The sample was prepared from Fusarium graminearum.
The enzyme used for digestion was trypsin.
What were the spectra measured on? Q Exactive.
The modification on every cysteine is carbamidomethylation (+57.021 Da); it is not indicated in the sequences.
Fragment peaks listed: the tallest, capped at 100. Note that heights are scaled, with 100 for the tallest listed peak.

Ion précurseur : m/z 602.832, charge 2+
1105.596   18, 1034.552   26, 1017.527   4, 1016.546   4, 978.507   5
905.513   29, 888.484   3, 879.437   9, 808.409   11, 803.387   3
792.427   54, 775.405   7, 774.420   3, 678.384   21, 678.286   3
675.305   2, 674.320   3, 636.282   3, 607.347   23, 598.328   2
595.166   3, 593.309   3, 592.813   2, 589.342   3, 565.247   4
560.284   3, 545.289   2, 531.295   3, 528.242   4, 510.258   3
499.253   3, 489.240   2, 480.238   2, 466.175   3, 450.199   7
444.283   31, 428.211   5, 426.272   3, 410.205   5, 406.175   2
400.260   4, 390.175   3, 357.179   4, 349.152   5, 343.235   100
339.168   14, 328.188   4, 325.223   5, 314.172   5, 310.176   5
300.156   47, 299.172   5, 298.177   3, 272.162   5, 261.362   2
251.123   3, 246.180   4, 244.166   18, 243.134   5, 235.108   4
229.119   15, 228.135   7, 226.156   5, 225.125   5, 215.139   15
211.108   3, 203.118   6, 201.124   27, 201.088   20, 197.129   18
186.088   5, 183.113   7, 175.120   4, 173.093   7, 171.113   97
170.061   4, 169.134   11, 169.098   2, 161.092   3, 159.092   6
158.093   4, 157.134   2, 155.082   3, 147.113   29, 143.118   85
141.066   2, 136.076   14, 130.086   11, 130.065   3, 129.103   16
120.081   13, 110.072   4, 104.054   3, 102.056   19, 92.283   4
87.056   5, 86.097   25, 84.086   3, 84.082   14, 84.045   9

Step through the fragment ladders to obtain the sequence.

A neutral mass of 1203.649 Da follows from the precursor at m/z 602.832 with charge 2+.

For the y series, read from the C-terminus and start from water plus a proton (19.018):
y1 147.113: +128.095 = K
y2 246.180: +99.067 = V
y3 343.235: +97.055 = P
y4 444.283: +101.048 = T
y5 607.347: +163.064 = Y
y6 678.384: +71.037 = A
y7 792.427: +114.043 = N
y8 905.513: +113.086 = L/I
y9 1034.552: +129.039 = E
y10 1105.596: +71.044 = A
The last y ion falls 99.06 short of MH+, which corresponds to V

b series, read from the N-terminus, beginning at a proton (1.007):
b2 171.113: +170.106 = perhaps A + V, or G + L/I (order unknown)
b3 300.156: +129.043 = E

The sequence assigned to this spectrum is VAELNAYTPVK, and its computed mass is 1203.650 Da. The steps do not tell L from I, so the letters chosen there are not shown by the ladders.

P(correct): 99%
Ions assigned:
mz,ion
84.045,E-H2O immonium
84.082,K-NH3 immonium
86.097,L/I immonium
87.056,N immonium
102.056,E immonium
129.103,y1-H2O
130.086,y1-NH3
136.076,Y immonium
143.118,a2
147.113,y1
158.093,internal-NA-CO
169.134,internal-PV-CO
171.113,b2
173.093,internal-AE-CO
186.088,internal-NA
197.129,internal-PV
201.088,internal-AE
215.139,internal-EL-CO
225.125,internal-EL-H2O
228.135,internal-LN
235.108,internal-AY
243.134,internal-EL
246.180,y2
272.162,a3
298.177,internal-TPV
299.172,internal-LNA
300.156,b3
314.172,internal-AEL
325.223,y3-H2O
339.168,internal-ELN-H2O
343.235,y3
349.152,internal-NAY
357.179,internal-ELN
426.272,y4-H2O
444.283,y4
450.199,internal-NAYT
510.258,b5-NH3
589.342,y5-H2O
607.347,y5
678.384,y6
774.420,y7-H2O
775.405,y7-NH3
792.427,y7
888.484,y8-NH3
905.513,y8
1016.546,y9-H2O
1017.527,y9-NH3
1034.552,y9
1105.596,y10